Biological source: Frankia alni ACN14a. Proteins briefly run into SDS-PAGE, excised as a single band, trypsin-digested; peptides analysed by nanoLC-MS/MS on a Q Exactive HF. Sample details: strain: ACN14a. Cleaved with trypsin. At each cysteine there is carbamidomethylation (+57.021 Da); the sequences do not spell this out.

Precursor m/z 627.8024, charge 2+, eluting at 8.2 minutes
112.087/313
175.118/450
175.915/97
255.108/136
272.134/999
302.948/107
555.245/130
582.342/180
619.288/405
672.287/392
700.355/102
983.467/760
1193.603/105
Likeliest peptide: RDPGEYPHGAR (confidence 90%)
Mods: none; Molecular formula: C53H79N19O17; Calculated mass: 1253.5901 Da; Explained intensity: 79%; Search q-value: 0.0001; From protein: Molecular chaperone GrpE (Heat shock protein) (FRAAL5894, Q0RDF0); Residues: 491-501; Taxon: Frankia alni; Observed mass: 1253.590 Da; Order taken from the database: R1-D2, P3-E5, Y6-A10
Marked peaks: b2 (272.134), y9 (983.467), y1 (175.118), precursor-17^2 (619.288), imm. R-17 (112.087), b2-17 (255.108), b5 (555.245), y6 (700.355)